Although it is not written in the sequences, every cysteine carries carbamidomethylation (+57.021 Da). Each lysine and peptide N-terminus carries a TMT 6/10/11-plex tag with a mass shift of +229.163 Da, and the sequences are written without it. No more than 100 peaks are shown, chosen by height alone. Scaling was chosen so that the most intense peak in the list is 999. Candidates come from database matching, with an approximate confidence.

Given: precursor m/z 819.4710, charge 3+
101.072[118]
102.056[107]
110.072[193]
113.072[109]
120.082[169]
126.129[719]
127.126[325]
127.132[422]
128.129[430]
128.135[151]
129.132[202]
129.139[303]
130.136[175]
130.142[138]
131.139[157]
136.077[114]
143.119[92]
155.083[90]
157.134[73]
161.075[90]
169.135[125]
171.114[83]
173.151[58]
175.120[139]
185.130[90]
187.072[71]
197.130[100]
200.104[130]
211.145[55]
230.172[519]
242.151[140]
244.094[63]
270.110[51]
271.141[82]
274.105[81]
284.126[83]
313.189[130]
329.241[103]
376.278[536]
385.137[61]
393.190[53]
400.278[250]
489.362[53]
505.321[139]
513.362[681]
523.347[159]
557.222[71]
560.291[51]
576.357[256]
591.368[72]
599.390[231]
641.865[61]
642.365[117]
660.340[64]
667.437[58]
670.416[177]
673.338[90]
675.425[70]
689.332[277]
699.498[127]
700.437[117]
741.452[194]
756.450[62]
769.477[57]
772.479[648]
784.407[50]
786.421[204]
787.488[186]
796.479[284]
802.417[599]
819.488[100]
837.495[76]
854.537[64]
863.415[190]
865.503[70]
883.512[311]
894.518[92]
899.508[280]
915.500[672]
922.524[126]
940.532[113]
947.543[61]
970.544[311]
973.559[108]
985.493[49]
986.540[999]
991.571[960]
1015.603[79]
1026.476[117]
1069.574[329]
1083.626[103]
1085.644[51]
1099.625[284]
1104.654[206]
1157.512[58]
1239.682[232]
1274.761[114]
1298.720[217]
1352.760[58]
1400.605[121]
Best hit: VALPGESGELGILPGHTPLITR [firm]
Chemical formula: C108[13C]4H187N28[15N]O32
Error: -3.7 ppm
Share of listed intensity explained: 50%
Bonds covered: 17 of 21
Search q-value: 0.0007
Species: Cupriavidus necator
Neutral mass: 2455.391 Da
Peptide ends: one end was not made by the enzyme
Residues whose order the peaks leave open: P4-G5, P18-T21
Peak annotations:
Imm-E: 102.056
Imm-H: 110.072
reporter: 126.129
reporter: 127.126
reporter: 127.132
reporter: 128.129
reporter: 128.135
reporter: 129.132
reporter: 129.139
reporter: 130.136
reporter: 130.142
reporter: 131.139
y1: 175.120
intact tag: 230.172
int GES: 274.105
int PGE: 284.126
b1: 329.241
int PGHT: 393.190
b2: 400.278
b3: 513.362
int PGESGE: 557.222
y5: 599.390
b5: 667.437
y6: 700.437
b6: 796.479
y7: 837.495
b7-H2O: 865.503
b7: 883.512
y8: 894.518
y18-NH3^2+: 915.500
b8-H2O: 922.524
b8: 940.532
y9-H2O: 973.559
y9: 991.571
b9: 1069.574
y10: 1104.654
b11: 1239.682
y12: 1274.761
b12: 1352.760

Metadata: Source organism: Cupriavidus necator H16. Recorded for this sample: strain: H16; material: cells. Digestion protease: trypsin. Instrument = Q Exactive. Multiply charged fragments may be listed at their singly charged m/z, since the data were charge-deconvoluted.